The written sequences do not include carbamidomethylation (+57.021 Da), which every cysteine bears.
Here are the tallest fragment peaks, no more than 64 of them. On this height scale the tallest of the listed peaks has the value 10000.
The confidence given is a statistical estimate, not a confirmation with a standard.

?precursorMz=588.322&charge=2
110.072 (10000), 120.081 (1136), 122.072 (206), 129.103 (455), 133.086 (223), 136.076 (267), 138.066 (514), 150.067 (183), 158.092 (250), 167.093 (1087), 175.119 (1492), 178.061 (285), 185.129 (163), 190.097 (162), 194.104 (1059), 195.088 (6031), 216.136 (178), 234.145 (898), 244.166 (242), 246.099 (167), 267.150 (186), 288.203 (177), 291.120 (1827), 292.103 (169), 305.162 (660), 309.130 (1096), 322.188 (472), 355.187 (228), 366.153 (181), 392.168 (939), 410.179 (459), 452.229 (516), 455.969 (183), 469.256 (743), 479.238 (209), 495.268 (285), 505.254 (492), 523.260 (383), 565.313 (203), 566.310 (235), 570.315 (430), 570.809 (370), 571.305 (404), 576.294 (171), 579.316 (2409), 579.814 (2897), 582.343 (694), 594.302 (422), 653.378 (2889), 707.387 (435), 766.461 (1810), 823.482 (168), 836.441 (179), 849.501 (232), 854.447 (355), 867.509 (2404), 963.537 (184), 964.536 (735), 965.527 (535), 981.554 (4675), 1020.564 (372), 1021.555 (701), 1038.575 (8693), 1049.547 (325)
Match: HGNTIALFFR
Confidence: very strong, 99%
Alternatives: none
Mods: none; Intensity explained: 86%; Taxon: Homo sapiens; Precursor neutral mass: 1174.629 Da
Peak annotations: immonium H = 110.072; immonium F = 120.081; y1-NH3+ = 158.092; a2+ = 167.093; y1+ = 175.119; internal IA = 185.129; b2+ = 195.088; b3-H2O+ = 291.120; b3-NH3+ = 292.103; y2-NH3+ = 305.162; b3+ = 309.130; y2+ = 322.188; b4-H2O+ = 392.168; b4+ = 410.179; y3-NH3+ = 452.229; y3+ = 469.256; a5+ = 495.268; b5-H2O+ = 505.254; b5+ = 523.260; y4-NH3+ = 565.313; b6-H2O+ = 576.294; prec-H2O++ = 579.316; prec-H2O++ isotope = 579.814; y4+ = 582.343; b6+ = 594.302; y5+ = 653.378; b7+ = 707.387; y6+ = 766.461; b8-H2O+ = 836.441; y7-H2O+ = 849.501; b8+ = 854.447; y7+ = 867.509; y8-H2O+ = 963.537; y8+ = 981.554; y9-H2O+ = 1020.564; y9-NH3+ = 1021.555; y9+ = 1038.575

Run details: Sample species: Homo sapiens. Fragmentation was carried out by HCD.